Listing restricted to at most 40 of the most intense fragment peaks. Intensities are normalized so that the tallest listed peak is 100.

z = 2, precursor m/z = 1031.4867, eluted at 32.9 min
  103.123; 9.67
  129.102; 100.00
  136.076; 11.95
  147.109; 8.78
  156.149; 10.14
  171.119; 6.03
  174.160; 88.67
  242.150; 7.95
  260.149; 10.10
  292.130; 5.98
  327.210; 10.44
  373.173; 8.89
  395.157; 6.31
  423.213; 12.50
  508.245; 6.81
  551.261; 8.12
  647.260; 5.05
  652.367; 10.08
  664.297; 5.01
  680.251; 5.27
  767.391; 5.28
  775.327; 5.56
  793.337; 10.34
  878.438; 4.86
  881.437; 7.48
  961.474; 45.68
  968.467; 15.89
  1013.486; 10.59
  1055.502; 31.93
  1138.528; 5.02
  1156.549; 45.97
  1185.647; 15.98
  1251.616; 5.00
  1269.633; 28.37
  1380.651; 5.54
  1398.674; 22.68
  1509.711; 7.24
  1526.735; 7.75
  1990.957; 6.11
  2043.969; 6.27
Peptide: IGSDYQELTSSNDTQYLK
ID confidence: near certain
Modified residues: none
Error: +2.4 ppm
Bonds covered: 10 of 17
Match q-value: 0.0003
Measured neutral mass: 2060.959 Da
Assignments:
  103.123; 9.67 ?
  129.102; 100.00 y1-H2O
  136.076; 11.95 Y immonium
  147.109; 8.78 ?
  156.149; 10.14 ?
  171.119; 6.03 ?
  174.160; 88.67 ?
  242.150; 7.95 ?
  260.149; 10.10 ?
  292.130; 5.98 ?
  327.210; 10.44 ?
  373.173; 8.89 b4
  395.157; 6.31 ?
  423.213; 12.50 ?
  508.245; 6.81 ?
  551.261; 8.12 ?
  647.260; 5.05 ?
  652.367; 10.08 y5
  664.297; 5.01 b6
  680.251; 5.27 ?
  767.391; 5.28 y6
  775.327; 5.56 b7-H2O
  793.337; 10.34 b7
  878.438; 4.86 ?
  881.437; 7.48 y7
  961.474; 45.68 ?
  968.467; 15.89 y8
  1013.486; 10.59 ?
  1055.502; 31.93 y9
  1138.528; 5.02 y10-H2O
  1156.549; 45.97 y10
  1185.647; 15.98 ?
  1251.616; 5.00 y11-H2O
  1269.633; 28.37 y11
  1380.651; 5.54 ?
  1398.674; 22.68 y12
  1509.711; 7.24 y13-NH3
  1526.735; 7.75 y13
  1990.957; 6.11 ?
  2043.969; 6.27 ?

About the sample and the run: Protease for the digest: trypsin.